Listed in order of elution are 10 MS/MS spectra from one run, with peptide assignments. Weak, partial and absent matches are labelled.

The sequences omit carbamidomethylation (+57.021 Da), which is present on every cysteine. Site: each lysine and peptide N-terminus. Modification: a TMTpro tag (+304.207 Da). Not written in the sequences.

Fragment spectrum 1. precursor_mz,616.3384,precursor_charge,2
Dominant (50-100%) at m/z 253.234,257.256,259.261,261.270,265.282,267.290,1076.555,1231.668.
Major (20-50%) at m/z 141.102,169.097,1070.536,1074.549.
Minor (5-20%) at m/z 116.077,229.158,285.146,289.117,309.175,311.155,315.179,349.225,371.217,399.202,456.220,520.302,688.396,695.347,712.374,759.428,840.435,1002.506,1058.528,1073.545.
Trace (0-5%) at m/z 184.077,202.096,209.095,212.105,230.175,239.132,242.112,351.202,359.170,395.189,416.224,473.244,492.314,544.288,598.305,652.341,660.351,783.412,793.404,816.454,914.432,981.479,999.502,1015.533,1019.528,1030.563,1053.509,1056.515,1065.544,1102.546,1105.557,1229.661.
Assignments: [(416.224, "y(4)"), (473.244, "y(5) +G"), (544.288, "y(6) +A"), (712.374, "y(8) +PA"), (783.412, "y(9) +A"), (840.435, "y(10) +G"), (520.302, "b(3) +SGA"), (688.396, "b(5) +PA"), (759.428, "b(6) +A"), (816.454, "b(7) +G"), (399.202, "y(4)-NH3"), (456.220, "y(5)-NH3"), (598.305, "y(7)-NH3"), (695.347, "y(8)-NH3"), (492.314, "a(3)"), (1231.668, "parent")]
Call: SGAPAAGPGSR (confidence 0.90)

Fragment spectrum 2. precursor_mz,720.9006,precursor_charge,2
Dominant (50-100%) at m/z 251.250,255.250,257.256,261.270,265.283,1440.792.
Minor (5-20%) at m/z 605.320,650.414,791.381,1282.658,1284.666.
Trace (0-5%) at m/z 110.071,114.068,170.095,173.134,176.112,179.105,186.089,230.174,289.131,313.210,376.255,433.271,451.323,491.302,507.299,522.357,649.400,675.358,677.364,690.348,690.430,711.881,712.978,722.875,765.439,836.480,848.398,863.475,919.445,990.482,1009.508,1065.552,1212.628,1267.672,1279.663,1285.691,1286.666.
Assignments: [(451.323, "y(1) +K"), (522.357, "y(2) +A"), (650.414, "y(4) +GA"), (765.439, "y(5) +D"), (836.480, "y(6) +A"), (1065.552, "y(9) +GGD"), (376.255, "b(1) +A"), (433.271, "b(2) +G"), (605.320, "b(4) +GD"), (791.381, "b(6) +AD"), (848.398, "b(7) +G"), (919.445, "b(8) +A"), (990.482, "b(9) +A"), (1440.792, "parent")]
Call: AGGDADGAAK (confidence 0.90)

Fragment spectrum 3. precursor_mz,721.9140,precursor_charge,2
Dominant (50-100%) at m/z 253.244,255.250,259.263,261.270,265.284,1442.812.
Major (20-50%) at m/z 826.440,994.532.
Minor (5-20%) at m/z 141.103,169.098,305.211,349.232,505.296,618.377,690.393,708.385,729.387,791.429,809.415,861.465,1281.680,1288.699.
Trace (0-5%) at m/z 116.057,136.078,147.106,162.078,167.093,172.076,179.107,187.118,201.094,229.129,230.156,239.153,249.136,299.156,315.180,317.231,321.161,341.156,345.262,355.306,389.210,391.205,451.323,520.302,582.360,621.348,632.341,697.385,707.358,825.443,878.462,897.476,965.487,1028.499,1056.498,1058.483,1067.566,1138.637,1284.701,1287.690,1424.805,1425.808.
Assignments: [(451.323, "y(1) +K"), (582.360, "y(2) +M"), (697.385, "y(3) +D"), (825.443, "y(4) +Q"), (1067.566, "y(6) +EI"), (505.296, "b(2) +AE"), (618.377, "b(3) +I"), (861.465, "b(5) +QD"), (1442.812, "parent")]
Call: AEIQDMK (confidence 0.90)
Looks chimeric with: SQTSTSCLPAPPAESVAR, 3+, precursor 721.71. Ions: b(2) 520.302, b(3) 621.348, b(4) 708.385, y(7) 729.387, y(8) 826.440, y(9) 897.476, y(10) 994.532, b(7) 1056.498

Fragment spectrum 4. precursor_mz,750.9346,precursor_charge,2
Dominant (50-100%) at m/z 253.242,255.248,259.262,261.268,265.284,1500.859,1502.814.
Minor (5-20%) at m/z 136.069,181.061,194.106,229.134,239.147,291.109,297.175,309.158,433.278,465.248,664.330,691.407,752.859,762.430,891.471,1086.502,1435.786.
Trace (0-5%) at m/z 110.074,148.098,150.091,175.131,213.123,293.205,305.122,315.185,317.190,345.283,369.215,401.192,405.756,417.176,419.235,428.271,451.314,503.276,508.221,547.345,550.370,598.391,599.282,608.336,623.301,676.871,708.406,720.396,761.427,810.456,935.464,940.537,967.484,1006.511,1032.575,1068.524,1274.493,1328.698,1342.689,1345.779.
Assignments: [(451.314, "y(1) +K"), (810.456, "y(4) +TEE"), (465.248, "b(1) +C"), (691.407, "b(3) +II"), (1500.859, "parent")]
Call: CIITEEK (confidence 0.80)

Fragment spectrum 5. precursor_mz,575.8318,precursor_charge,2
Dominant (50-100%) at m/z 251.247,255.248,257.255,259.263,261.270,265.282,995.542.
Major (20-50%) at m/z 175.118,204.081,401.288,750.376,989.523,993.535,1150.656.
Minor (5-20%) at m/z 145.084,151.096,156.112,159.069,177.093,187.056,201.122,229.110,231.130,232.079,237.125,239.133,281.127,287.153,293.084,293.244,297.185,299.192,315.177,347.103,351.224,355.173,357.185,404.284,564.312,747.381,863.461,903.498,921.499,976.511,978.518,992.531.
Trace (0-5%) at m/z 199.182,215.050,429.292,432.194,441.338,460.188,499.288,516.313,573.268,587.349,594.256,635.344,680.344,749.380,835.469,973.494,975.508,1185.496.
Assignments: [(175.118, "y(1) +R"), (401.288, "y(3) +LI"), (516.313, "y(4) +D"), (587.349, "y(5) +A"), (747.381, "y(6) +C"), (404.284, "b(1) +V"), (564.312, "b(2) +C"), (635.344, "b(3) +A"), (750.376, "b(4) +D"), (863.461, "b(5) +L"), (499.288, "y(4)-NH3"), (835.469, "a(5)"), (1150.656, "parent")]
Call: VCADLIR (confidence 0.45) / VCADIIR (confidence 0.45)
The I/L forms fit the peaks equally well.

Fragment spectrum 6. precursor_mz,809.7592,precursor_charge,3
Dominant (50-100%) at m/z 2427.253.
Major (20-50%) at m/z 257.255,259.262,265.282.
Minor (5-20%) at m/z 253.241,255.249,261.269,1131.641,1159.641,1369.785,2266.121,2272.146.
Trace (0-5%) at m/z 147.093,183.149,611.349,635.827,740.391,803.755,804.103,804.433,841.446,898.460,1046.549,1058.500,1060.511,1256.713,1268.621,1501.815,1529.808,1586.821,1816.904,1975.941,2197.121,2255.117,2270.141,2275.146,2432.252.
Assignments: [(611.349, "y(2) +CK"), (740.391, "y(3) +E"), (841.446, "y(4) +T"), (898.460, "y(5) +G"), (1058.500, "y(6) +C"), (1268.621, "y(8) +PL"), (1046.549, "b(6)"), (1159.641, "b(7) +L"), (1256.713, "b(8) +P"), (1369.785, "b(9) +L"), (1529.808, "b(10) +C"), (1586.821, "b(11) +G"), (1816.904, "b(13) +TE"), (1131.641, "a(7)"), (1501.815, "a(10)"), (803.755, "parent-H2O+++"), (2427.253, "parent")]
Call: DRVEQNLPLCGTECK (confidence 0.90)

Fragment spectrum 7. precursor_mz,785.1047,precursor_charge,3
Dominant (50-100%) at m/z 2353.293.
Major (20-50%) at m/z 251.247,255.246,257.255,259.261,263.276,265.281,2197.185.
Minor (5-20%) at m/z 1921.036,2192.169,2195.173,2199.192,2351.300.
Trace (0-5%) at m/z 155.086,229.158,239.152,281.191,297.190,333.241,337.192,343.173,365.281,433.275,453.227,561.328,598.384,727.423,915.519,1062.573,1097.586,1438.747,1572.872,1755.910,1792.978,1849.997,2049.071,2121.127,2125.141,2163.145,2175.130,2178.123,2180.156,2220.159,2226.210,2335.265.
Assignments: [(598.384, "y(2) +FK"), (727.423, "y(3) +E"), (1792.978, "y(13)"), (1849.997, "y(14) +G"), (1921.036, "y(15) +A"), (433.275, "b(1) +Q"), (561.328, "b(3) +AG"), (915.519, "b(7)"), (1755.910, "b(14)"), (2353.293, "parent")]
Call: QAGPASVPLRSEEEFK (confidence 0.90)

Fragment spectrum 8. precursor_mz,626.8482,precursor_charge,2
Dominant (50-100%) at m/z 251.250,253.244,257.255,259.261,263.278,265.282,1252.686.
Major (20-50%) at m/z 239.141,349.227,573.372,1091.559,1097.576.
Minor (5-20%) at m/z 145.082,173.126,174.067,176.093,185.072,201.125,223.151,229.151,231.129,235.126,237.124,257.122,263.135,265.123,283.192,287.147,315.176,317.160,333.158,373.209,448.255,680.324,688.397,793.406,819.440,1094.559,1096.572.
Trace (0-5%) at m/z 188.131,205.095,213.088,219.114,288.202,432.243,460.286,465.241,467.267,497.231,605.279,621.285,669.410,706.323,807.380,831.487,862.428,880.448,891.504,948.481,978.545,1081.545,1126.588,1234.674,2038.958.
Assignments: [(460.286, "y(4)"), (573.372, "y(5) +L"), (688.397, "y(6) +D"), (819.440, "y(7) +M"), (680.324, "b(3) +EMD"), (793.406, "b(4) +L"), (880.448, "b(5) +S"), (862.428, "b(5)-H2O"), (1252.686, "parent")]
Call: EMDLSVVR (confidence 0.90)

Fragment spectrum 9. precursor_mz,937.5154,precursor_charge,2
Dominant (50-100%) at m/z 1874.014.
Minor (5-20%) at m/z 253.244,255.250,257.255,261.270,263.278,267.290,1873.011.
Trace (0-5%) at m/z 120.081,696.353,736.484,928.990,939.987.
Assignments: [(736.484, "y(4)"), (696.353, "b(3) +FED"), (928.990, "parent-NH3++"), (1874.014, "parent"), (120.081, "imm F")]
Call: FEDVGGNDATLK (confidence 0.60)

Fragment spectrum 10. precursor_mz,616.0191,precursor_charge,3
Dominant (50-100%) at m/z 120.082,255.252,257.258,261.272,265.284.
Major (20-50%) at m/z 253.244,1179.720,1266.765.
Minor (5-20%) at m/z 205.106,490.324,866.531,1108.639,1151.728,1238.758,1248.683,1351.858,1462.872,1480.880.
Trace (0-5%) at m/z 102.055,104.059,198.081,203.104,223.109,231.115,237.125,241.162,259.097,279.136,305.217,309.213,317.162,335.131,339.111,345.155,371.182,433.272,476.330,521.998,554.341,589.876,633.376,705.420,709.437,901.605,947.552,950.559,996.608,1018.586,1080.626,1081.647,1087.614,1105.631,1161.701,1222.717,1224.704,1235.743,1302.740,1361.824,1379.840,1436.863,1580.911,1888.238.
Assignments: [(237.125, "y(2) +FA"), (490.324, "b(3)++ +EKL"), (1179.720, "b(5) +EA"), (1266.765, "b(6) +S"), (1379.840, "b(7) +I"), (1480.880, "b(8) +T"), (1161.701, "b(5)-H2O"), (1361.824, "b(7)-H2O"), (1462.872, "b(8)-H2O"), (1151.728, "a(5)"), (1238.758, "a(6)"), (102.055, "imm E"), (120.082, "imm F")]
Call: EKLEASITEFA (confidence 0.98)

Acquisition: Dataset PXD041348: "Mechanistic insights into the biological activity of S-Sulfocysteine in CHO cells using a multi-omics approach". The biological material was derived from Cricetulus griseus. Sample conditions: run type: fraction series; strain: CHO-K1 GS; material: cells; extract: tryptic peptides, high pH reversed-phase fraction; fraction: fraction 2. Protein digestion was performed with trypsin. Instrument of acquisition: timsTOF Pro.